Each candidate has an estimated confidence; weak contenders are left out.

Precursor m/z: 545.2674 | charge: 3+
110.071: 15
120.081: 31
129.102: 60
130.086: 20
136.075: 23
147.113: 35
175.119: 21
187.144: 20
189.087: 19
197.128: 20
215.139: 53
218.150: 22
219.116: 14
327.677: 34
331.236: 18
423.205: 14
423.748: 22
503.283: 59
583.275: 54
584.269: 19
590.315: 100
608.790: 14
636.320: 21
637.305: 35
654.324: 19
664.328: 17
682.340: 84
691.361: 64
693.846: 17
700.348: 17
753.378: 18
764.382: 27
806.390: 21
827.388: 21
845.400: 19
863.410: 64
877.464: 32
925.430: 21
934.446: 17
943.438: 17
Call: ELDKDVAGDTSGDLAK
How sure: 75%
Assigned peaks:
110.071: 15 [none]
120.081: 31 [none]
129.102: 60 [y1-H2O]
130.086: 20 [y1-NH3]
136.075: 23 [none]
147.113: 35 [y1]
175.119: 21 [none]
187.144: 20 [none]
189.087: 19 [int TS]
197.128: 20 [none]
215.139: 53 [a2]
218.150: 22 [y2]
219.116: 14 [none]
327.677: 34 [none]
331.236: 18 [y3]
423.205: 14 [y9-H2O²⁺]
423.748: 22 [none]
503.283: 59 [y5]
583.275: 54 [b5-H2O]
584.269: 19 [none]
590.315: 100 [y6]
608.790: 14 [none]
636.320: 21 [none]
637.305: 35 [none]
654.324: 19 [none]
664.328: 17 [none]
682.340: 84 [b6-H2O]
691.361: 64 [y7]
693.846: 17 [none]
700.348: 17 [b6]
753.378: 18 [b7-H2O]
764.382: 27 [none]
806.390: 21 [y8]
827.388: 21 [none]
845.400: 19 [y9-H2O]
863.410: 64 [y9]
877.464: 32 [none]
925.430: 21 [b9-H2O]
934.446: 17 [y10]
943.438: 17 [b9]

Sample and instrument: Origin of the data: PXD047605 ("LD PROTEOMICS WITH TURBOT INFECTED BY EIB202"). The sample analysed here came from Scophthalmus maximus. Turbot were injected intraperitoneally with PBS, live Edwardsiella piscicida EIB202, or inactivated EIB202 to test how immune stimulation changes the liver lipid droplet proteome. Liver lipid droplets were isolated 48 hours after injection and analysed by label-free quantitative proteomics. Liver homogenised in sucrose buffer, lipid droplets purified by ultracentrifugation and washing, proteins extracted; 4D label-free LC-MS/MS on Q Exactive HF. Sample details: material: liver lipid droplets; time: 48 hours post-injection; treatment: PBS injection (control). enzyme=trypsin. Acquired on Q Exactive HF with HCD.